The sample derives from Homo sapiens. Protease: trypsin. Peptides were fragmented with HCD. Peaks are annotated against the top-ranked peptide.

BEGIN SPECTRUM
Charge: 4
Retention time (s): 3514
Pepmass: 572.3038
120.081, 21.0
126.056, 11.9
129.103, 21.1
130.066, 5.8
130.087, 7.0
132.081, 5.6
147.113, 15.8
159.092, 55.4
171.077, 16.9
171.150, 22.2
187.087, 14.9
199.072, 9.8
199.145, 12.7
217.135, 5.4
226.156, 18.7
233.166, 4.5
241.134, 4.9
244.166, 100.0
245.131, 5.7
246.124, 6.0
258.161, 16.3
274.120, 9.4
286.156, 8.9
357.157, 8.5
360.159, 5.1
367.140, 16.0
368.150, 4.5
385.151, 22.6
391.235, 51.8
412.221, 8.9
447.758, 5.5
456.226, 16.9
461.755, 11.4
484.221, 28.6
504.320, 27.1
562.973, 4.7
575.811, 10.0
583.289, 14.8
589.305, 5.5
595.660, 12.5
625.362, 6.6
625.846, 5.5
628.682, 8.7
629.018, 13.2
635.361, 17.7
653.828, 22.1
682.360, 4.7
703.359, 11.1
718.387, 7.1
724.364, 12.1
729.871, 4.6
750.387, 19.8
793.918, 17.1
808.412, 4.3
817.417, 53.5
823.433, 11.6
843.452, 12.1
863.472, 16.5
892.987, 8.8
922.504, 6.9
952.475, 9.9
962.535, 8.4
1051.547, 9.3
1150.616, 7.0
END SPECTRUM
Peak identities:
147.113  y1
244.166  y2
391.235  y3
504.320  y4
635.361  y5
750.387  y6
863.472  y7
962.535  y8
729.871  y12 2+
793.918  y13 2+
843.452  y14 2+
892.987  y15 2+
595.660  y15 3+
628.682  y16 3+
129.103  y1-H2O
130.087  y1-NH3
226.156  y2-H2O
199.072  b2-H2O
385.151  b3-H2O
484.221  b4-H2O
583.289  b5-H2O
682.360  b6-H2O
589.305  b10-H2O 2+
653.828  b11-H2O 2+
703.359  b12-H2O 2+
817.417  b14-H2O 2+
171.150  int(VV-CO)
199.145  int(VV)
245.131  int(ML)
246.124  int(SW-CO)
258.161  int(WV-CO)
274.120  int(SW)
286.156  int(WV)
360.159  int(LDM)
120.081  imm(F)
159.092  imm(W)
629.018  y16 3+ 13C
Putative peptide: ESWVVVKETHEVLDMLFPK (prob. 0.99)
Modifications: none
Molecular formula: C106H164N24O30S
Share of listed intensity explained: 75%
Taxon: Homo sapiens
Order not fixed by the main ion series: E1-W3, E8-E11